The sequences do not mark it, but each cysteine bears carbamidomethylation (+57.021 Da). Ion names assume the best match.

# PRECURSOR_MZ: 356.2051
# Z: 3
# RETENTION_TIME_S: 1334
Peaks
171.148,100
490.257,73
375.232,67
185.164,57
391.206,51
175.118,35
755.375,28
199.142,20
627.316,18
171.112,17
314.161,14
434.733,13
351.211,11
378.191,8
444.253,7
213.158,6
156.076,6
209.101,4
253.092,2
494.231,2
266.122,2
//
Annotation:
175.118,y1
375.232,y3
490.257,y4
627.316,y5
314.161,y5²⁺
755.375,y7
378.191,y7²⁺
434.733,y8²⁺
199.142,b2
171.148,a2
171.112,internal LG
185.164,internal VL-CO
209.101,internal AH
213.158,internal VL
253.092,internal HN[Deamidated]
266.122,internal GAH
Top candidate: VVLGAHN[Deamidated]LSR 99%
Chemical formula: C46H79N15O14; Error: +0.4 ppm; Matched intensity: 86%; Bond coverage: 6 of 9; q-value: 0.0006; Source protein: Neutrophil elastase (ELANE, P08246); Position in protein: 82-91; Organism: Homo sapiens; Neutral mass: 1065.593 Da; Order not shown by the fragments: G4-A5, L8-S9

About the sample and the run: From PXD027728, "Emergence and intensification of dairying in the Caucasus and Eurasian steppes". Material from Homo sapiens was analysed. Experimental condition: material: dental calculus. Proteolysis was carried out with trypsin. Data were collected on Q Exactive.